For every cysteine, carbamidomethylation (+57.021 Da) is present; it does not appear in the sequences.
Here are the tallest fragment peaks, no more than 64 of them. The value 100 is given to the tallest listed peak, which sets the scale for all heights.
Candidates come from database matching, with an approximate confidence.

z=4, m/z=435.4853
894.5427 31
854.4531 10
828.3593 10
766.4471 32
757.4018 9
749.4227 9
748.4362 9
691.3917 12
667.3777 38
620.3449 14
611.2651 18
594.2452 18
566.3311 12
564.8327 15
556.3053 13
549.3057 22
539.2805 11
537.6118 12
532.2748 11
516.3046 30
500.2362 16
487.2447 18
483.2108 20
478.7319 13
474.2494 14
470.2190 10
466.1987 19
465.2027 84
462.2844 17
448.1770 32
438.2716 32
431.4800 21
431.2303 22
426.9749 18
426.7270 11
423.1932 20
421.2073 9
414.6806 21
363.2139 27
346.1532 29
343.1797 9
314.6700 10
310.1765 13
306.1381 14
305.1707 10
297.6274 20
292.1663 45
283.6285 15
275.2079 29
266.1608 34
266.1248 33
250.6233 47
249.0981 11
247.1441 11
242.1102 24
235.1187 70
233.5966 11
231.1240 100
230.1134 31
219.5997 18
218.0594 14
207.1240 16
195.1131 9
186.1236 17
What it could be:
#1 CGKHQPHKVTQYKK (confident)
PTMs: only the fixed ones | Formula: C76H123N25O20S | Calculated mass: 1737.9097 Da | Share of listed intensity explained: 69% | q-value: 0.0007 | Residues the ladder does not order: C1-G2
Fragment matches:
  186.1236 internal-GK
  207.1240 internal-PH-CO
  218.0594 b2
  230.1134 internal-TQ
  233.5966 b4-NH3^2+
  235.1187 internal-PH
  242.1102 b4^2+
  266.1248 internal-HQ
  266.1608 internal-KH
  275.2079 y2
  292.1663 internal-YK
  297.6274 b5-NH3^2+
  306.1381 b5^2+
  346.1532 b3
  363.2139 internal-PHK
  414.6806 b7-NH3^2+
  423.1932 b7^2+
  431.2303 p-NH3^4+
  431.4800 p-NH3^4+ iso1
  438.2716 y3
  462.2844 internal-PHKV
  465.2027 b4-H2O
  478.7319 b8-NH3^2+
  483.2108 b4
  487.2447 b8^2+
  500.2362 internal-HQPH
  516.3046 y8^2+
  549.3057 y4-NH3
  564.8327 y9^2+
  566.3311 y4
  594.2452 b5-NH3
  611.2651 b5
  620.3449 y10-NH3^2+
  667.3777 y5
  691.3917 internal-PHKVTQ
  748.4362 y6-H2O
  749.4227 y6-NH3
  766.4471 y6
  828.3593 b7-NH3
  894.5427 y7

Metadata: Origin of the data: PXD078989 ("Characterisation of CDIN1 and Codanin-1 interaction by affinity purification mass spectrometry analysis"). The sample comes from Homo sapiens. Recorded for this sample: strain: HUDEP-2. Proteolysis: trypsin. MS2 spectra: HCD, acquired on Q Exactive.